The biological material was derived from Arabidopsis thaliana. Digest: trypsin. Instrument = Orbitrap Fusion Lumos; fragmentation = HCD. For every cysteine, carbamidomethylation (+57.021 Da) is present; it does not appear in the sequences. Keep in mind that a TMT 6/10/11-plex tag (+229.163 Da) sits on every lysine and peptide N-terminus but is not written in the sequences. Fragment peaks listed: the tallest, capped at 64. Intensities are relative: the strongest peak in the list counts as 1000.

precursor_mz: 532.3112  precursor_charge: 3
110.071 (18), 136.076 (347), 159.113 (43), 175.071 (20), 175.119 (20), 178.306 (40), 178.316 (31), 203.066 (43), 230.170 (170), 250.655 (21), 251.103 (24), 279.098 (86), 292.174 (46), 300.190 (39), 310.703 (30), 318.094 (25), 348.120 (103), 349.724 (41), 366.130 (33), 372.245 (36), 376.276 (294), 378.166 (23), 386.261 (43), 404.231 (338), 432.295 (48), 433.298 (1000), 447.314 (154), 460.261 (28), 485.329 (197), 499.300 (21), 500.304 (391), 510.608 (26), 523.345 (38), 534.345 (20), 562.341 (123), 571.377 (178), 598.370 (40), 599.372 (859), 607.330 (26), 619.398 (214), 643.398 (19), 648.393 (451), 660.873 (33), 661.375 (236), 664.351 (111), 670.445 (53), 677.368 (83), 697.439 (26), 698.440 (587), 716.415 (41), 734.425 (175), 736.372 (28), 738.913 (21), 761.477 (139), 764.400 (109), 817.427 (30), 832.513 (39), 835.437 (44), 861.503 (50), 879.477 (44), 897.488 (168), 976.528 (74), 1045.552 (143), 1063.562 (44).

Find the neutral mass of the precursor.
In daltons, 1593.912, from (m/z − 1.00728) × 3.

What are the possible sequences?
1. GVNVVYDSVGK	99%

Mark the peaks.
136.076 (imm. Y) | 175.071 (int. DS-CO) | 203.066 (int. DS) | 230.170 (whole tag) | 251.103 (int. YD-CO) | 279.098 (int. YD) | 348.120 (int. YDS-H2O) | 366.130 (int. YDS) | 376.276 (y1) | 378.166 (int. VYD) | 386.261 (b2) | 433.298 (y2) | 500.304 (b3) | 571.377 (a4) | 599.372 (b4) | 619.398 (y4) | 670.445 (a5) | 698.440 (b5) | 716.415 (y5-H2O) | 734.425 (y5) | 861.503 (b6) | 879.477 (y6-H2O) | 897.488 (y6) | 976.528 (b7) | 1045.552 (b8-H2O) | 1063.562 (b8)